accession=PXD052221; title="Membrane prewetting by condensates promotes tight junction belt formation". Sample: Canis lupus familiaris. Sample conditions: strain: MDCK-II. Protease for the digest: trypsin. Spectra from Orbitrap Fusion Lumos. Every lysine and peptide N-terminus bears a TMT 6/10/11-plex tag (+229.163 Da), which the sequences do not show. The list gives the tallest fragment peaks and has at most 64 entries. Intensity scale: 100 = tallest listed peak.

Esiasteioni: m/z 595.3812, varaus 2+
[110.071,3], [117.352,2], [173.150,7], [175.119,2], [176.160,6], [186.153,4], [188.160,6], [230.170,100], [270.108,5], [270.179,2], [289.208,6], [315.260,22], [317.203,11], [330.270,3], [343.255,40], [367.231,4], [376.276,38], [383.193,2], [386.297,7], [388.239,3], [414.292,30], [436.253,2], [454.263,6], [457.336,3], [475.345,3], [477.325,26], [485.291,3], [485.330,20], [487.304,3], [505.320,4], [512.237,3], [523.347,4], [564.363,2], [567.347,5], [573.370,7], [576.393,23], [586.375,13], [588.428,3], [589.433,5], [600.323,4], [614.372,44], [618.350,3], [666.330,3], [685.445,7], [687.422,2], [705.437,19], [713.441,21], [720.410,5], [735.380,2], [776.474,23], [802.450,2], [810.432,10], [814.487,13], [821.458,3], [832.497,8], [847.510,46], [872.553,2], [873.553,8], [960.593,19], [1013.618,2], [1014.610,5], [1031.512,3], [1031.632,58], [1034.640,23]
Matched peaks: 230.17 [cleaved tag]; 315.26 [a1]; 343.26 [b1]; 376.28 [y1]; 386.30 [a2]; 414.29 [b2]; 457.34 [a3]; 477.33 [y2]; 485.33 [b3]; 576.39 [y3]; 586.38 [precursor-H2O²⁺]; 614.37 [b4]; 685.45 [a5]; 687.42 [y4-H2O]; 705.44 [y4]; 713.44 [b5]; 776.47 [y5]; 814.49 [b6]; 847.51 [y6]
Peptide call: LAAEVTK, probability 99%
Modifications: only the fixed ones | Molecular formula: C48[13C]8H98N10[15N]2O15 | Explained intensity: 64% | Source protein: Tyrosine--tRNA ligase (YARS2, A0A8C0PGU0) | Neutral mass: 1188.748 Da | Order not fixed by the main ion series: none